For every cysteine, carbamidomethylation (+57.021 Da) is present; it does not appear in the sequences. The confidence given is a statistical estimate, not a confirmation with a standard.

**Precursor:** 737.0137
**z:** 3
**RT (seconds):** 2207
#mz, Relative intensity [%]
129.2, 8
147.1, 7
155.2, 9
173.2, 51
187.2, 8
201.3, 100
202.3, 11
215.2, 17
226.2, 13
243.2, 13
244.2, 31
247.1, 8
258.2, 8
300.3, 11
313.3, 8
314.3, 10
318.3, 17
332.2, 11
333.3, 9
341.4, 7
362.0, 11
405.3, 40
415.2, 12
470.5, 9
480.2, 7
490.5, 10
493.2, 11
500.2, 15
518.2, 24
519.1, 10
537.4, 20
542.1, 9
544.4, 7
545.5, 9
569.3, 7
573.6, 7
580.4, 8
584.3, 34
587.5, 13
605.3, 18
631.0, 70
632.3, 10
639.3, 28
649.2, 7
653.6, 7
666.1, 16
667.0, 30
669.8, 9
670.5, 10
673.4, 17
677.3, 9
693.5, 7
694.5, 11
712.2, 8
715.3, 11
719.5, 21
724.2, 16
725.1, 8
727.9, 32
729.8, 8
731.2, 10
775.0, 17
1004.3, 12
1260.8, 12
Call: AEVDMDTDAPQVSHKPGGEPK via the M+1 peak - 85% or other - 15%
Share of listed intensity explained: 43%
Cleavages seen: 11 of 20
Neutral mass: 2208.019 Da (M+1 peak)
Order not fixed by the main ion series: A1-E2, M5-T7, D8-A9, P10-Q11, V12-H14, P16-G18
Peak labels: y1-H2O = 129.2 | y1 = 147.1 | a2 = 173.2 | y3++ = 187.2 | b2 = 201.3 | y2-H2O = 226.2 | y2 = 244.2 | b3 = 300.3 | b4 = 415.2 | y10++ or a5 = 518.2 | y11-H2O++ = 573.6 | y6 = 584.3 | b11++ = 587.5 | y12++ = 631.0 | y7-H2O = 694.5 | y7 = 712.2 | y14++ = 724.2 | y12 = 1260.8

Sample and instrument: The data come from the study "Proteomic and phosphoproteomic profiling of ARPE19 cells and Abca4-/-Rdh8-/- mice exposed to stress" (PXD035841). Organisms in this study: Homo sapiens and Mus musculus. Conditions of this sample: genotype: Abca4-/-Rdh8-/- double knockout; material: retina. The peptides come from proteins digested with trypsin. Fragment spectra were generated by HCD and measured on Orbitrap Fusion Lumos. Fragments were measured at unit resolution, so match them within 0.5 m/z.